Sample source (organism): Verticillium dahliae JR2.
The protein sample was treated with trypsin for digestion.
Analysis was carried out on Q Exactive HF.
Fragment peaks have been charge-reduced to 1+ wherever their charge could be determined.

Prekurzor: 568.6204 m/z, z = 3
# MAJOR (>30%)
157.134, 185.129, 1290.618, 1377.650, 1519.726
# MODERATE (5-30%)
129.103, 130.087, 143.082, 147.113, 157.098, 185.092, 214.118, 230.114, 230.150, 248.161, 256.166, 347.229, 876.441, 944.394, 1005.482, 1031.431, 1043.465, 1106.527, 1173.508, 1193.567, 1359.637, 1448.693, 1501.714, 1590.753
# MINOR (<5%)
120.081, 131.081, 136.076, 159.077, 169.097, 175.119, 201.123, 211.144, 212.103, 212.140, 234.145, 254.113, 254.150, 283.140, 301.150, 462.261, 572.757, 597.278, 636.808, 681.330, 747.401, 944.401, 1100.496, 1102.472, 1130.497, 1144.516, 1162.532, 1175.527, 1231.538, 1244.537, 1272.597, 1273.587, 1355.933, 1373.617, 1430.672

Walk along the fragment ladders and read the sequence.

With m/z 568.6204 and charge 3+, the precursor has a neutral mass of 1702.839 Da.

y ladder (C-terminus first), start = water + proton (19.018):
y1 147.113: +128.095 = K
y2 248.161: +101.048 = T
y3 347.229: +99.068 = V
y4 462.261: +115.032 = D
y6 747.401: +285.140 = possibly E + R, or V + W (order not shown)
y7 876.441: +129.040 = E
y8 1005.482: +129.041 = E
y9 1106.527: +101.045 = T
y10 1193.567: +87.040 = S
y11 1290.618: +97.051 = P
y12 1377.650: +87.032 = S
y13 1448.693: +71.043 = A
y14 1519.726: +71.033 = A
y15 1590.753: +71.027 = A
Gap from the last y ion to MH+: 113.09 = L/I

Take a proton (1.007) as the start and read the b series from the N-terminus:
b2 185.129: +184.122 = possibly A + L/I (order not shown)
b3 256.166: +71.037 = A

Putting the steps together: LAAASPSTEE{285.140}DVTK. This is not a full sequence. I and L are not distinguished.

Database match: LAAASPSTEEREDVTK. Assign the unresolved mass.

The gap of 285.140 is RE, calculated 285.144.
Whole peptide: calculated 1702.837 Da, measured 1702.839.

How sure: 99%
Marked peaks: 1290.618 is y11, 157.134 is a2, 185.129 is b2, 1377.650 is y12, 1519.726 is y14, 248.161 is y2, 1448.693 is y13, 256.166 is b3, 147.113 is y1, 1193.567 is y10, 1590.753 is y15, 129.103 is y1-H2O, 143.082 is AA internal, 347.229 is y3, 130.087 is y1-NH3, 185.092 is SP internal, 1106.527 is y9, 214.118 is AAA internal, 876.441 is y7, 230.114 is AAS internal, 157.098 is SP-CO internal, 1359.637 is y12-H2O, 1501.714 is y14-H2O, 230.150 is y2-H2O, 1005.482 is y8, 1273.587 is y11-NH3, 1272.597 is y11-H2O, 159.077 is AS internal, 636.808 is y11-H2O++, 747.401 is y6, 301.150 is AAAS internal, 212.103 is AAS-H2O internal, 1430.672 is y13-H2O, 462.261 is y4, 201.123 is VT internal, 131.081 is AS-CO internal